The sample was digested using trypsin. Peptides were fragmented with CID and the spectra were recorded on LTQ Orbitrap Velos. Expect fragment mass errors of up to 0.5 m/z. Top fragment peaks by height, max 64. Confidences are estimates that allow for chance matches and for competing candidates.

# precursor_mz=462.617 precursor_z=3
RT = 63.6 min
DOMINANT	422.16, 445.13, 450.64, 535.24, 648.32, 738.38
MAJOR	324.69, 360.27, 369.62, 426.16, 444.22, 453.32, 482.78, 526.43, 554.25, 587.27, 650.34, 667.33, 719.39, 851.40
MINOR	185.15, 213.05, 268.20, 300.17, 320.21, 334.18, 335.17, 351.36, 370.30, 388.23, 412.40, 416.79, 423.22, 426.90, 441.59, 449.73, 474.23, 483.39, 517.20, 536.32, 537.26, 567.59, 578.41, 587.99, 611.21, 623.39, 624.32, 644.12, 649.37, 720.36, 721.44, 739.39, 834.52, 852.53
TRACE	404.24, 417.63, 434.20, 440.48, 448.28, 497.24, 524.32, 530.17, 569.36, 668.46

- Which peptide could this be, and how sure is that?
  VINGLGIAILSTSK
Conf.: very high, 99%

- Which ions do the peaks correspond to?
  335.17 = y_3+, 422.16 = y_4+, 535.24 = y_5+, 268.20 = y_5++, 648.32 = y_6+, 324.69 = y_6++, 719.39 = y_7+, 360.27 = y_7++, 416.79 = y_8++, 445.13 = y_9++, 530.17 = y_11++, 587.27 = y_12++, 213.05 = b_2+, 497.24 = b_5+, 554.25 = b_6+, 667.33 = b_7+, 334.18 = b_7++, 738.38 = b_8+, 369.62 = b_8++, 851.40 = b_9+, 426.16 = b_9++, 482.78 = b_10++, 526.43 = b_11++, 404.24 = y_4-H2O+, 578.41 = y_12-H2O++, 650.34 = b_7-NH3+, 185.15 = a_2+, 423.22 = y_4+ 13C, 536.32 = y_5+ 13C, 668.46 = b_7+ 13C, 720.36 = y_7+ 13C, 739.39 = b_8+ 13C, 852.53 = b_9+ 13C

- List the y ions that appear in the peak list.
  y3, y4, y5, y6, y7, y8, y9, y11 and y12.

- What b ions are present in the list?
  b2, b5, b6, b7, b8, b9, b10 and b11.